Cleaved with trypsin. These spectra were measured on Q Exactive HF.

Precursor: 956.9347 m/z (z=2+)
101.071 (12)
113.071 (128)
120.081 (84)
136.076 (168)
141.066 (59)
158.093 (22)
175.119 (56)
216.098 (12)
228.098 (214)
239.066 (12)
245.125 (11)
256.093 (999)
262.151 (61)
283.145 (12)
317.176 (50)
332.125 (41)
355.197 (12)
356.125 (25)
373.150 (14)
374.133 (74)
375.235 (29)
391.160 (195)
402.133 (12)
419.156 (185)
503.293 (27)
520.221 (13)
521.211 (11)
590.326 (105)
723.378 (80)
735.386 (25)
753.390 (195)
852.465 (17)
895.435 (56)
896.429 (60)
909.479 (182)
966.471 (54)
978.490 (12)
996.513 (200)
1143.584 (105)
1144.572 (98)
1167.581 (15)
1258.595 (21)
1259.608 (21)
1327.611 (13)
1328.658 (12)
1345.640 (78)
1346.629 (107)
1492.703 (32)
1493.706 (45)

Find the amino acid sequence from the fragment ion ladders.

The neutral mass calculated from the precursor m/z 956.9347 and charge 2+ is 1911.855 Da.

y series, read from the C-terminus, beginning at water plus a proton (19.018):
y1 175.119: +156.101 = R
y2 262.151: +87.032 = S
y3 375.235: +113.084 = L/I
y4 503.293: +128.058 = Q
y5 590.326: +87.033 = S
y6 753.390: +163.064 = Y
y7 852.465: +99.075 = V
y8 909.479: +57.014 = G
y9 996.513: +87.034 = S
y10 1143.584: +147.071 = F
y12 1345.640: +202.056 = tentatively D + S, order unknown
y13 1492.703: +147.063 = F
The gap from the last y ion to the whole peptide (MH+) is 420.16, which corresponds to a gap, not read here

From these steps alone: <gap 420.16>F<gap 202.056>FSGVYSQLSR. Read L as L or I.

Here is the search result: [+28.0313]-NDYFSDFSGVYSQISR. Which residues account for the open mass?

420.16 = [+28.0313]-NDY (calculated 420.164)
202.056 = SD (calculated 202.059)
Its calculated mass is 1911.864 Da, and the precursor gives 1911.855.

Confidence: 90%
Ion assignments:
101.071  Imm-Q
120.081  Imm-F
136.076  Imm-Y
158.093  y1-NH3
175.119  y1
245.125  y2-NH3
262.151  y2
375.235  y3
503.293  y4
590.326  y5
735.386  y6-H2O
753.390  y6
852.465  y7
909.479  y8
996.513  y9
1143.584  y10
1345.640  y12
1492.703  y13
1493.706  y13 isotope